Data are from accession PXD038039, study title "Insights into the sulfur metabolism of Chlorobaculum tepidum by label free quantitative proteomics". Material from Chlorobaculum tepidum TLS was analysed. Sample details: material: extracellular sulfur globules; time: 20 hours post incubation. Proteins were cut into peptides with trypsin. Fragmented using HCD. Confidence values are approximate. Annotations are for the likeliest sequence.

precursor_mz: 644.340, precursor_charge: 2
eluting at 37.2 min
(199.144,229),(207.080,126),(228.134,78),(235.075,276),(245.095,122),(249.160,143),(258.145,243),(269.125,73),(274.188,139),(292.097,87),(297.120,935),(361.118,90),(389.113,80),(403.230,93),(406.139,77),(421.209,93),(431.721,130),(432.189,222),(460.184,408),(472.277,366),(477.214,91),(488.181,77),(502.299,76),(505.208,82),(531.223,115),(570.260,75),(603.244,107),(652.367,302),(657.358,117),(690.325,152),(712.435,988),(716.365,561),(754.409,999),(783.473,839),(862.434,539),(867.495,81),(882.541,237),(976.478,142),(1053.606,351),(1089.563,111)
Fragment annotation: y2 +VR (274.188); y3 +E (403.230); y4 +V (502.299); y6 +PL (712.435); y7 +A (783.473); y8 +V (882.541); y10 +GN (1053.606); b2 +AM[+31.9898] (235.075); b3 +G (292.097); b4 +N (406.139); b5 +V (505.208); b4-NH3 (389.113); b5-NH3 (488.181); a2 (207.080); a5 (477.214)
Match: AM[+31.9898]GNVAPLVEVR, 0.90
Elemental formula: C54H94N16O18S
Theoretical neutral mass: 1286.6653 Da
Protein match: Small ribosomal subunit protein uS7 (rpsG, P59060)
Taxon: Chlorobaculum tepidum
Neutral mass: 1286.665 Da